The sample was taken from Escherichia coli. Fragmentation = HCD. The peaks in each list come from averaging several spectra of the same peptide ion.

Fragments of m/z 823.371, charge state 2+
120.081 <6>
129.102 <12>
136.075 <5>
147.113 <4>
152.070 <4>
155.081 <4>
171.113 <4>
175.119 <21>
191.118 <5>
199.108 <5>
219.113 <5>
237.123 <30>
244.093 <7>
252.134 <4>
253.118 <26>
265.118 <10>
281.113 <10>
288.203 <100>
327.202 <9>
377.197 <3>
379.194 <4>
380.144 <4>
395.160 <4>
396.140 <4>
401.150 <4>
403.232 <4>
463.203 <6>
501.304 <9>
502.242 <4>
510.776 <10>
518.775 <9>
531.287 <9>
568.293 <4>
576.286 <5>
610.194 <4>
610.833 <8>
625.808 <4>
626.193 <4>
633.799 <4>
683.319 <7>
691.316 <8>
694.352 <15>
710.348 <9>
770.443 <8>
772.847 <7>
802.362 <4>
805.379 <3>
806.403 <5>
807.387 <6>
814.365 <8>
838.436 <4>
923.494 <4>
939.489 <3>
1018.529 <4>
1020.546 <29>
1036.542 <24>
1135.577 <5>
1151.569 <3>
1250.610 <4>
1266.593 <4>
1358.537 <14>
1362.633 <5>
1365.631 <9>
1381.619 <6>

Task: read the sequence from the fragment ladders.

Neutral precursor mass: 1644.727 Da, from m/z 823.371 at charge 2+.

y-ion series, C-terminus onward, starting at 19.018 (water plus a proton):
y1 175.119: +156.101 = R
y2 288.203: +113.084 = L/I
y3 403.232: +115.029 = D
y4 531.287: +128.055 = Q
y5 694.352: +163.065 = Y
y7 923.494: +229.142 = possibly K + T
y8 1020.546: +97.052 = P
y9 1135.577: +115.031 = D
y10 1250.610: +115.033 = D
y11 1365.631: +115.021 = D
Difference between MH+ and the last y ion: 280.10 = a gap, left open

The b-ion series, read from the N-terminus, with a start of 1.007 (one proton):
b 281.113: +280.106 = a gap, left open
b 396.140: +115.027 = D
b 626.193: +230.053 = maybe D + D
b 1358.537: +732.344 = a gap, left open
The gap from the last b ion to the whole peptide (MH+, less water) is 269.19, which corresponds to possibly L/I + R

Reading, N- to C-terminus: [280.106]DDDP[229.142]YQDLR (unresolved stretches are given as masses). Read L as L or I.

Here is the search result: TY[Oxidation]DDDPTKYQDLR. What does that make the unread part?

TY[Oxidation] accounts for the 280.106 gap (calc. 280.106).
TK accounts for the 229.142 gap (calc. 229.143).
Its calculated mass is 1644.727 Da, and the precursor gives 1644.727.

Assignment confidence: very strong, 99%
Assignments:
| m/z | ion |
|---|---|
| 175.119 | y1 |
| 288.203 | y2 |
| 403.232 | y3 |
| 531.287 | y4 |
| 694.352 | y5 |
| 923.494 | y7 |
| 1020.546 | y8 |
| 510.776 | y8++ |
| 1135.577 | y9 |
| 568.293 | y9++ |
| 1250.610 | y10 |
| 625.808 | y10++ |
| 1365.631 | y11 |
| 683.319 | y11++ |
| 772.847 | y12++ |
| 281.113 | b2 |
| 396.140 | b3 |
| 626.193 | b5 |
| 1358.537 | b11 |
| 253.118 | a2 |
| 814.365 | p-H2O++ |
| 171.113 | internal-PT-CO |
| 199.108 | internal-PT |
| 244.093 | internal-QD |
| 327.202 | internal-PTK |
| 136.075 | Y immonium |